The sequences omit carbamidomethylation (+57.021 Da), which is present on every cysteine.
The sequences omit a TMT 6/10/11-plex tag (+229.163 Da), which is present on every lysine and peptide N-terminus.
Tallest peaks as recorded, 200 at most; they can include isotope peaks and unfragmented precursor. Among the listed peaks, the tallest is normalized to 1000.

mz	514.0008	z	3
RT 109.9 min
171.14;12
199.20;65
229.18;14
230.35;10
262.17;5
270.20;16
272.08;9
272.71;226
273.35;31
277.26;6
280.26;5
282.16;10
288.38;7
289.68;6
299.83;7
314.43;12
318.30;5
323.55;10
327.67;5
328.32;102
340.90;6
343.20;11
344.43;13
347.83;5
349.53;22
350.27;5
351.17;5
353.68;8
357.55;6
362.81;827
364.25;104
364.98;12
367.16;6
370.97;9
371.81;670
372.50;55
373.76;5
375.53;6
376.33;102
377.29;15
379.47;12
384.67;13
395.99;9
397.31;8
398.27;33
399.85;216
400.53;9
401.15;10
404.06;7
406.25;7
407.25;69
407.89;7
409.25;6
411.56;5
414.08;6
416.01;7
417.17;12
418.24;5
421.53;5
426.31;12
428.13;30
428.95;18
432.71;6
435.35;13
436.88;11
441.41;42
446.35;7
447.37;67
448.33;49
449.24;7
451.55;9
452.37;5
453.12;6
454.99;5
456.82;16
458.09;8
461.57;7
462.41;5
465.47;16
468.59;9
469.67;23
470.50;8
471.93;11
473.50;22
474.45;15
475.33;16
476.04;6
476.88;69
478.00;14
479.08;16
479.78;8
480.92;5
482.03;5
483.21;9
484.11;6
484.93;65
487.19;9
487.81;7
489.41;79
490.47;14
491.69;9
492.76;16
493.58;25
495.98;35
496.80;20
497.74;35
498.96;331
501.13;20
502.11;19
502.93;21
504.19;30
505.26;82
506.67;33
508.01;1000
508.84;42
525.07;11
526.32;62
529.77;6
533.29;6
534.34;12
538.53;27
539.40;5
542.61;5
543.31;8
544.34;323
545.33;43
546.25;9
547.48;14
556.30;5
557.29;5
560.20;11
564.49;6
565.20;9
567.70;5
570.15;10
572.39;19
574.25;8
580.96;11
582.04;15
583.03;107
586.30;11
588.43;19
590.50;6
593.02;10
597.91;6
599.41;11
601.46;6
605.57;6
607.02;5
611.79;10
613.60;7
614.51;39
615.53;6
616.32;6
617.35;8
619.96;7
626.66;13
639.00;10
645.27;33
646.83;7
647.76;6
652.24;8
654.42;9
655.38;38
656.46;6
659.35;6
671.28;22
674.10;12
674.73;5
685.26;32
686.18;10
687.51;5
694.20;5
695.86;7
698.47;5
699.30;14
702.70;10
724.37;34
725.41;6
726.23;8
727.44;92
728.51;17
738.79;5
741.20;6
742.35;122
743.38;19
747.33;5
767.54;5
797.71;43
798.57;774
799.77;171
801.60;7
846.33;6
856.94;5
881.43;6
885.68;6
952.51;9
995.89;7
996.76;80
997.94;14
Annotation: 376.33 -> y_1; 447.37 -> y_2; 544.34 -> y_3; 272.71 -> y_3++; 742.35 -> y_5; 371.81 -> y_5++; 407.25 -> y_6++; 614.51 -> b_4; 727.44 -> b_5; 364.25 -> b_5++; 798.57 -> b_6; 399.85 -> b_6++; 996.76 -> b_8; 498.96 -> b_8++; 583.03 -> b_10++; 526.32 -> y_3-H2O; 362.81 -> y_5-H2O++; 508.01 -> precursor-H2O+++; 377.29 -> y_1 isotope; 545.33 -> y_3 isotope; 615.53 -> b_4 isotope; 728.51 -> b_5 isotope; 743.38 -> y_5 isotope; 997.94 -> b_8 isotope
Candidate: IGTLLAPTPAK
Match probability: 0.99
Also possible: none close
Modified residues: only the fixed ones
Elemental formula: C66[13C]8H128N14[15N]2O18
Backbone bonds with an ion: 6 of 10
Protein: FMP27/BLTP2/Hobbit GFWDK motif-containing RBG unit domain-containing protein (PAPYR_8080, A0ABQ8UFG2)
Measured neutral mass: 1538.981 Da
Order not fixed by the main ion series: I1-L4, P7-T8

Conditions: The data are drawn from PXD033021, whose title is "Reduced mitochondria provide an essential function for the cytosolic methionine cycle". This sample is of Paratrimastix pyriformis origin. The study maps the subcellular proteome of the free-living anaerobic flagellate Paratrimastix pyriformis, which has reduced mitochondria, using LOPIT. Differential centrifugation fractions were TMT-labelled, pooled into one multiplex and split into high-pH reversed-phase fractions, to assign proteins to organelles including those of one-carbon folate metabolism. Conditions of this sample: material: cells; tmt channels: differential centrifugation subcellular fractions (LOPIT). Digestion enzyme: trypsin. The instrument was Orbitrap Fusion, and the fragmentation method was CID. Low-resolution MS/MS; allow 0.5 m/z on fragment masses.